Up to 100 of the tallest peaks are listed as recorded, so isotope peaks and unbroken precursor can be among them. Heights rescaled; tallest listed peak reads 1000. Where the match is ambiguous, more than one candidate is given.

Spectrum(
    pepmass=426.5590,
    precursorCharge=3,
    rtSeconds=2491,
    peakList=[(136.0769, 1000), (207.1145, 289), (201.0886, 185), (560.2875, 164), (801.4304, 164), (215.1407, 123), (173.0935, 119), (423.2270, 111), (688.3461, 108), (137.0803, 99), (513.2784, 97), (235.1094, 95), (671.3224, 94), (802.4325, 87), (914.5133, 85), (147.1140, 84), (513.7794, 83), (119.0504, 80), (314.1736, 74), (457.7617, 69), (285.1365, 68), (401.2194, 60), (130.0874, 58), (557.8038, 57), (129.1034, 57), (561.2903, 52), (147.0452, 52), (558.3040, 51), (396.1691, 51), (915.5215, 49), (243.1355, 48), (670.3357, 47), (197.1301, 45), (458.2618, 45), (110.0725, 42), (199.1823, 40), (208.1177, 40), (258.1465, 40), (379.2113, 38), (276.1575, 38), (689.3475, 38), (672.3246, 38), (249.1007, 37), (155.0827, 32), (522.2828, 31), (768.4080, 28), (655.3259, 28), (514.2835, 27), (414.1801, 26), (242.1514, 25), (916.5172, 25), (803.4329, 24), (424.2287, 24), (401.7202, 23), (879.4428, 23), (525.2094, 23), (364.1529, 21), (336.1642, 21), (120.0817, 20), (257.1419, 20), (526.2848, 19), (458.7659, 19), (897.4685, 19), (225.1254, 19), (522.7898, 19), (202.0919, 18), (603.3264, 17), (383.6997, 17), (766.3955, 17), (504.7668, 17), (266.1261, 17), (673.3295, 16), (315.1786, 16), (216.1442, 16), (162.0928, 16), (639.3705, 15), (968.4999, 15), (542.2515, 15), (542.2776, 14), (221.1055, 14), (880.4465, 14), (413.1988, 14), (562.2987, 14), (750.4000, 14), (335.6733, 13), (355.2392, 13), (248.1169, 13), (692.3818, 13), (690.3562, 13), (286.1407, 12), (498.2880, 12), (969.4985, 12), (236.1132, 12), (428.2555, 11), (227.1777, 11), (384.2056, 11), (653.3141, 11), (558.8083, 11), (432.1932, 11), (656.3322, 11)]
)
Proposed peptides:
  YAELLQHFEK (very high, 99%)
PTMs: none
Intensity explained: 88%
Backbone bonds with an ion: 9 of 9
Neutral mass: 1276.655 Da
Residues whose order the peaks leave open: none
Peak annotations:
mz,ion
147.1140,y1
276.1575,y2
423.2270,y3
560.2875,y4
688.3461,y5
801.4304,y6
401.2194,y6++
914.5133,y7
457.7617,y7++
522.2828,y8++
557.8038,y9++
235.1094,b2
364.1529,b3
129.1034,y1-H2O
130.0874,y1-NH3
258.1465,y2-H2O
542.2776,y4-H2O
670.3357,y5-H2O
671.3224,y5-NH3
335.6733,y5-H2O++
336.1642,y5-NH3++
513.2784,y8-H2O++
207.1145,a2
173.0935,internal-AE-CO
199.1823,internal-LL-CO
201.0886,internal-AE
215.1407,internal-EL-CO
225.1254,internal-EL-H2O
227.1777,internal-LL
242.1514,internal-LQ
243.1355,internal-EL
257.1419,internal-HF-CO
266.1261,internal-QH
285.1365,internal-HF
314.1736,internal-AEL
355.2392,internal-LLQ
379.2113,internal-LQH
396.1691,internal-HFE-H2O
413.1988,internal-QHF
414.1801,internal-HFE
526.2848,internal-LQHF
110.0725,imm H
120.0817,imm F
136.0769,imm Y
137.0803,imm Y 13C
202.0919,internal-AE 13C
208.1177,a2 13C
216.1442,internal-EL-CO 13C
236.1132,b2 13C
286.1407,internal-HF 13C
315.1786,internal-AEL 13C
401.7202,y6++ 13C
424.2287,y3 13C
458.2618,y7++ 13C
458.7659,y7++ 13C2
513.7794,y8-H2O++ 13C
514.2835,y8-H2O++ 13C2
558.3040,y9++ 13C
558.8083,y9++ 13C2
561.2903,y4 13C
562.2987,y4 13C2
672.3246,y5-NH3 13C
673.3295,y5-NH3 13C2
689.3475,y5 13C
690.3562,y5 13C2
802.4325,y6 13C
803.4329,y6 13C2
915.5215,y7 13C
916.5172,y7 13C2

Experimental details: This sample is of Homo sapiens origin. Fragmentation used: HCD.